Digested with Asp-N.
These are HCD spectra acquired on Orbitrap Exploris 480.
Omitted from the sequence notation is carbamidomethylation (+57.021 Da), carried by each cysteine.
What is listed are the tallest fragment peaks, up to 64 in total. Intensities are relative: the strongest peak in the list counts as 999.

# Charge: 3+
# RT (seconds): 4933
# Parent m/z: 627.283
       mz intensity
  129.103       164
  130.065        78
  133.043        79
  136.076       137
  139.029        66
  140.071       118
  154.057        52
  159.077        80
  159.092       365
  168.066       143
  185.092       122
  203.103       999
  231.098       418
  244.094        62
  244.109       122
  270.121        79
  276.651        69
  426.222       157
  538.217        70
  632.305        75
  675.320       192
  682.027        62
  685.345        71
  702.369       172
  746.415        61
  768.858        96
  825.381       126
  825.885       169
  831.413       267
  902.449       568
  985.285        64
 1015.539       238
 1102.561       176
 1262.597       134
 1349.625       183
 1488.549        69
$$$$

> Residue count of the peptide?
16 residues long.

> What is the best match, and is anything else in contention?
1) TEGGWSCSLAEYIRHN 0.99

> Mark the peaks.
a(2) (203.10) | y(7) (902.45) | b(2) (231.10) | imm(W) (159.09) | y(6) (831.41) | y(8) (1015.54) | y(11)(2+) (675.32) | y(11) (1349.63) | y(9) (1102.56) | y(5) (702.37) | y(14)(2+) iso1 (825.89) | y(3) (426.22) | imm(Y) (136.08) | y(10) (1262.60) | y(14)(2+) (825.38) | int GW (244.11) | imm(C(cam)) (133.04) | y(2) (270.12) | y(5)-NH3 (685.35) | int EGG (244.09)

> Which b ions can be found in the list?
b2.

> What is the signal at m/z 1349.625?
m/z 1349.625 corresponds to y(11), i.e. the last 11 residues (SCSLAEYIRHN), charge 1+.

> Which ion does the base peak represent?
mz=203.103; ion=a(2); description=the first 2 residues (TE), charge 1+, minus CO